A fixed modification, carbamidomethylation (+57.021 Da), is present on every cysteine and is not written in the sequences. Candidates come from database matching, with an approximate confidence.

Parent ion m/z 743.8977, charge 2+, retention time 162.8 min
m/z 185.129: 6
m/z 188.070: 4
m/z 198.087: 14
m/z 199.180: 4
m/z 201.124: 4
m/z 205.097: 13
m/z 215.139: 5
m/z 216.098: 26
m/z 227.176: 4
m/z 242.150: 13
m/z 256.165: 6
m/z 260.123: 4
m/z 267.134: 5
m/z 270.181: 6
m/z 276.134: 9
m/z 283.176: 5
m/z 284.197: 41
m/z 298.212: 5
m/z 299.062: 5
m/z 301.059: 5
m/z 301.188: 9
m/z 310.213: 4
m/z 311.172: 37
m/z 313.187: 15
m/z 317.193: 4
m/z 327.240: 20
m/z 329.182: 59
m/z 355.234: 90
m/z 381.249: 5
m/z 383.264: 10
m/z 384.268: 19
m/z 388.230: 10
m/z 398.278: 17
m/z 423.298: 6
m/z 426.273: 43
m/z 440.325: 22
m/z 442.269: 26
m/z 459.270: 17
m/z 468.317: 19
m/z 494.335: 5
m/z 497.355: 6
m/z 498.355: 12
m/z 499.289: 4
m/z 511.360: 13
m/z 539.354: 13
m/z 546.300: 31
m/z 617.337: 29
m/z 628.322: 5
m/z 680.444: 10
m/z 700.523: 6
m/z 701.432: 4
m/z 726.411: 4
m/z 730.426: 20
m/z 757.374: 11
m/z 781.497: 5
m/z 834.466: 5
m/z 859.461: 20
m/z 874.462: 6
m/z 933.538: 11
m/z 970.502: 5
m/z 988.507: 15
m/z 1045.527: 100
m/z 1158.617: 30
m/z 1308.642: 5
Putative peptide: [Carbamyl]-ATLLGEELASAAAAR 99%
Modified residues: carbamylation on the N-terminus
Bond coverage: 11 of 14
Organism: Homo sapiens
Residues the ladder does not order: A1-T2, A13-R15
Ion assignments: 185.129: int LA | 198.087: b2-H2O | 199.180: int LL-CO | 215.139: int TL | 216.098: b2 | 227.176: int LL | 284.197: int LLG | 301.188: a3 | 311.172: b3-H2O | 317.193: y3 | 329.182: b3 | 388.230: y4 | 442.269: b4 | 459.270: y5 | 499.289: b5 | 546.300: y6 | 617.337: y7 | 628.322: b6 | 730.426: y8 | 757.374: b7 | 859.461: y9 | 970.502: y10-H2O | 988.507: y10 | 1045.527: y11 | 1158.617: y12

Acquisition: The material is from Homo sapiens. Conditions of this sample: run type: fraction series; material: cell lysate tryptic digest; method: 2D SCX-RP UHPLC-MS/MS, long gradients; fraction: SCX flow-through. Digest: trypsin. Note that fragmentation was by HCD.